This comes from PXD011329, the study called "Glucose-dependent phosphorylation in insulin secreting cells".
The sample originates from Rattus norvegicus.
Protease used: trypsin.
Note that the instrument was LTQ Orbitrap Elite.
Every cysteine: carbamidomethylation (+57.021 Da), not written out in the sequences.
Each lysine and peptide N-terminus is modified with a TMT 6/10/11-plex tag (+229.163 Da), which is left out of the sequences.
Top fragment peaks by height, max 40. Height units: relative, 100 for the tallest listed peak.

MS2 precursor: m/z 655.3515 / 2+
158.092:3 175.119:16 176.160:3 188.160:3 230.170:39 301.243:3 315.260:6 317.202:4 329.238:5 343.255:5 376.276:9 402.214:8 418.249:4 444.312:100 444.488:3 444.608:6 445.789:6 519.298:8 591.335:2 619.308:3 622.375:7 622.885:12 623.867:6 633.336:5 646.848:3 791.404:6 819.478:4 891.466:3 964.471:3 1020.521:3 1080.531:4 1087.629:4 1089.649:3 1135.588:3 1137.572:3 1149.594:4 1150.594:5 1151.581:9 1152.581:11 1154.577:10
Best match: STTPTSSPFR 99%
Precursor error: +0.6 ppm; Explained intensity: 27%; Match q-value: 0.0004; Source protein: Proline-rich coiled-coil 2C (Prrc2c, A0ABK0LXS5); Organism: Rattus norvegicus; Precursor neutral mass: 1308.688 Da
Interpreted peaks:
y1: 175.12
y7: 791.40
b1: 317.20
b2: 418.25
b3: 519.30
b7: 891.47
b9: 1135.59
y1-NH3: 158.09
y3-NH3: 402.21
cleaved tag: 230.17